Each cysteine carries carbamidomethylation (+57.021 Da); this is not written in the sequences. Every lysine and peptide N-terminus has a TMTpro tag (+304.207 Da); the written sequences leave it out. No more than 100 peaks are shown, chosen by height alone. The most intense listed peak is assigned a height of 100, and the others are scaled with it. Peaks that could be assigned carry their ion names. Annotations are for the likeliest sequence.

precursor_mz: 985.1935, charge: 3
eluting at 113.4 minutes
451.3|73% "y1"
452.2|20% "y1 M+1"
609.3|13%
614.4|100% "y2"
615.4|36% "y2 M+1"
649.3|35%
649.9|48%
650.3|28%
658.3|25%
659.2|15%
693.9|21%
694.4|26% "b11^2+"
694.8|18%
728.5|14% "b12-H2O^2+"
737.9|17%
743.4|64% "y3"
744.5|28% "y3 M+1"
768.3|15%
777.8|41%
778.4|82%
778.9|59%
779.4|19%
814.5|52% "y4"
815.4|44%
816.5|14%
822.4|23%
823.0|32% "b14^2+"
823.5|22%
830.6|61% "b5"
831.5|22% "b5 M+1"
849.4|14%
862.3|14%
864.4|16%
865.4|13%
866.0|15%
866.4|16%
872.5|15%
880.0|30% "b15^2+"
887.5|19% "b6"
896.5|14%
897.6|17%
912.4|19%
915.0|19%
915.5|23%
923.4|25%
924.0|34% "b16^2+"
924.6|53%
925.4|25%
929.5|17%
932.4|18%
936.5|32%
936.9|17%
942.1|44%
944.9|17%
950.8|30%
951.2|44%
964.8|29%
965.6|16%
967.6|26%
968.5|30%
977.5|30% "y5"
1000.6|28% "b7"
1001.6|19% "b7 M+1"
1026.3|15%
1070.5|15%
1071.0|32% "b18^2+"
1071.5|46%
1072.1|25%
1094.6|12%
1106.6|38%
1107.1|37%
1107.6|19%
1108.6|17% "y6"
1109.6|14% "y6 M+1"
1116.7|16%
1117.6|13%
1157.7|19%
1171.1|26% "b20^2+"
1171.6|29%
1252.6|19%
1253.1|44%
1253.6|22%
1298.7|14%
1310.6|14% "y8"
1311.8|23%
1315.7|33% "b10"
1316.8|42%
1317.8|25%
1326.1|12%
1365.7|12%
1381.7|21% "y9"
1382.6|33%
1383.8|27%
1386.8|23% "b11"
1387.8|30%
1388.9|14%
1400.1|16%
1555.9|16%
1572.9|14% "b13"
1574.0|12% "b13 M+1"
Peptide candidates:
#1 LADLIGLDTVASVADSMYAEYK	99%
Molecular formula: C120[13C]14H215N25[15N]4O42S | Monoisotopic mass: 2952.5651 Da | Precursor mass error: -2.2 ppm

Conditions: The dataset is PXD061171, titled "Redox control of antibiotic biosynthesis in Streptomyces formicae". organism=Streptomyces formicae. Proteins were digested with trypsin. Fragment spectra were generated by CID and measured on Orbitrap Eclipse. Fragment m/z values are accurate only to about 0.5.